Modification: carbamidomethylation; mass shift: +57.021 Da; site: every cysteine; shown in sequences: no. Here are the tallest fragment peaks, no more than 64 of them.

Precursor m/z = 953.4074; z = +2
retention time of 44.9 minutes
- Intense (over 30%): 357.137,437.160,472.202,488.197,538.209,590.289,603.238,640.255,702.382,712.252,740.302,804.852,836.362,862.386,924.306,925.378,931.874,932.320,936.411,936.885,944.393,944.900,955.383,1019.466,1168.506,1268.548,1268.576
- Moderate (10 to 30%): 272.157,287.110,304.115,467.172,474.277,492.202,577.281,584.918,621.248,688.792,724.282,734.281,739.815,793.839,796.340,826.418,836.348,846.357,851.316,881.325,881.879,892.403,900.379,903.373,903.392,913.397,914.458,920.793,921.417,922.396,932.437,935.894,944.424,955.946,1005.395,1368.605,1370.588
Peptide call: AYSDTTTM(ox)SDDIDWLR
Reliability: 99%
Modified residues: oxidation on M8
Bond coverage: 8 of 15
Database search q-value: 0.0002
Peptide ends: one end was not made by the enzyme
Stretches of unproven order: A1-Y2, S3-D4, I12-D13, W14-R16
Ions assigned: 437.160: b4, 467.172: internal-YSDT, 474.277: y3, 538.209: b5, 621.248: b6-H2O, 702.382: y5, 740.302: b7, 836.362: y14^2, 932.437: y7, 944.393: precursor-H2O^2, 944.900: precursor-NH3^2, 1019.466: y8, 1368.605: y11

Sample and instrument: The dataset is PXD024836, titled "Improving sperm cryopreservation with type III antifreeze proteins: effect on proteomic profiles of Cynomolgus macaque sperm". The sample: organism: Macaca fascicularis; material: sperm. For digestion, trypsin was used. Analysis was carried out on timsTOF Pro.